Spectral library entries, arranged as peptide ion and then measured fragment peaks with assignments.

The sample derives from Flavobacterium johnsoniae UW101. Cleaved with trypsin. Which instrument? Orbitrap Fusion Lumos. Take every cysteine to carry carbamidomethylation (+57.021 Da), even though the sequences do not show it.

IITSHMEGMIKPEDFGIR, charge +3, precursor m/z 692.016
  175.118 12 (y1)
  178.134 3
  178.209 3
  193.106 4
  199.107 8
  199.180 36 (a2)
  201.085 3
  201.446 3
  207.683 3
  215.055 3
  215.138 9 (internal IT)
  225.097 6 (internal SH)
  227.174 7 (b2)
  241.724 3
  242.184 6 (internal IK)
  243.133 14
  249.122 21
  269.105 7 (internal HM)
  277.116 9
  308.135 5 (internal TSH-H2O)
  314.470 4
  318.111 4 (internal MEG)
  326.144 10 (internal TSH)
  342.128 8 (internal PED)
  399.940 3
  413.287 3
  417.209 15 (y7²⁺)
  423.309 4
  461.200 3
  481.759 5
  492.291 44 (y4)
  524.317 5 (a5)
  552.312 6 (b5)
  583.605 4
  607.317 14 (y5)
  618.384 4
  635.017 4
  643.242 6
  683.349 7 (b6)
  736.361 12 (y6)
  774.286 11
  786.326 4
  830.399 6 (y14²⁺)
  833.411 100 (y7)
  869.413 16 (b8)
  877.468 5
  881.416 8
  887.369 7
  915.433 4 (y16-H2O²⁺)
  924.437 14 (y16²⁺)
  948.498 5
  961.504 20 (y8)
  972.463 5 (y17-NH3²⁺)
  978.475 15
  1000.456 14 (b9)
  1074.589 11 (y9)
  1105.570 7
  1106.578 9
  1113.530 5 (b10)
  1262.650 12 (y11)
  1391.690 12 (y12)
  1522.717 8
  1523.739 6
Assignment confidence: near certain

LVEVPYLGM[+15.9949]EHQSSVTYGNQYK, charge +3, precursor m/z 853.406
  183.112 13 (internal VT-H2O)
  185.164 100 (a2)
  201.122 14 (internal VT)
  213.159 90 (b2)
  229.117 16 (internal VE)
  233.127 23 (internal PY-CO)
  243.108 4 (internal NQ)
  261.122 24 (internal PY)
  300.129 5 (internal GNQ)
  310.175 15 (y2)
  314.207 3 (a3)
  328.186 4 (internal VEV)
  342.201 62 (b3)
  374.206 6 (internal PYL)
  413.272 3 (a4)
  420.221 7 (y3-H2O)
  421.205 7 (y3-NH3)
  438.232 5 (y3)
  441.268 4 (b4)
  463.190 5 (internal YGNQ)
  552.275 4 (y4)
  592.268 4 (y5-NH3)
  609.295 19 (y5)
  643.304 4
  673.802 4
  707.305 4 (internal PYLGM[+15.9949]E)
  755.333 4 (y6-NH3)
  772.357 14 (y6)
  780.361 8
  797.390 4
  840.875 7 (y15-CH4SO²⁺)
  844.360 6 (y14²⁺)
  856.377 4 (y7-NH3)
  872.881 7 (y15²⁺)
  873.399 22 (y7)
  897.418 6 (y16-CH4SO²⁺)
  897.920 8 (y16-CH4SO²⁺ isotope)
  908.416 6
  929.417 3 (y16²⁺)
  929.916 5 (y16²⁺ isotope)
  930.419 6 (y16²⁺ 2nd isotope)
  978.944 6
  995.442 4
  1010.952 6 (y17²⁺)
  1018.965 6
  1027.475 21 (y18-CH4SO²⁺)
  1042.467 3 (y9-NH3)
  1059.479 27 (y18²⁺)
  1129.482 5
  1146.529 18 (y10)
  1163.543 5
  1181.553 4
  1227.535 4
  1246.552 3
  1257.557 6 (y11-NH3)
  1264.600 4
  1274.587 12 (y11)
  1346.595 4
  1411.645 8 (y12)
  1412.641 8 (y12 isotope)
  1445.650 4
  1541.698 4
  1680.740 5 (y15-CH4SO)
  1744.755 4 (y15)
Assignment confidence: near certain

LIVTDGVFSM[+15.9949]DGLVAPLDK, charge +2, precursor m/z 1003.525
  183.112 2 (internal VT-H2O)
  183.148 4 (internal PL-CO)
  199.179 42 (a2)
  201.122 6 (internal VT)
  211.143 4 (internal PL)
  213.158 3 (internal IV)
  217.081 3 (internal TD)
  227.174 45 (b2)
  244.128 5 (y2-H2O)
  262.138 23 (y2)
  270.180 3 (internal GLV)
  272.123 6 (internal DGV)
  274.102 8 (internal TDG)
  281.221 4
  286.138 4 (internal DGL)
  298.138 3 (internal VTD-H2O)
  316.149 3 (internal VTD)
  326.170 13 (internal PLD)
  326.243 5 (b3)
  327.166 4
  344.180 4
  345.175 7
  355.159 4
  373.169 15 (internal VTDG)
  375.221 9 (y3)
  385.206 5 (internal DGLV)
  397.206 6 (internal APLD)
  427.290 2 (b4)
  444.242 5
  454.227 3
  454.263 6 (y4-H2O)
  468.242 5
  472.241 4
  472.274 100 (y4)
  486.253 7
  497.167 2 (internal FSM[+15.9949]D)
  502.193 4
  525.300 6 (y5-H2O)
  540.301 2
  543.310 46 (y5)
  567.309 3
  571.342 2 (a6)
  581.325 4 (b6-H2O)
  585.320 5
  599.335 6 (b6)
  639.278 3
  642.377 13 (y6)
  667.269 3
  698.402 3 (b7)
  766.339 3
  812.481 16 (y8)
  927.504 6 (y9)
  1010.542 4 (y10-CH4SO)
  1074.527 4 (y10)
  1097.573 11 (y11-CH4SO)
  1138.497 3
  1161.569 9 (y11)
  1244.637 16 (y12-CH4SO)
  1308.634 17 (y12)
  1400.722 6 (y14-CH4SO)
  1464.721 5 (y14)
  1515.748 3 (y15-CH4SO)
  1616.793 4 (y16-CH4SO)
  1680.788 3 (y16)
Assignment confidence: near certain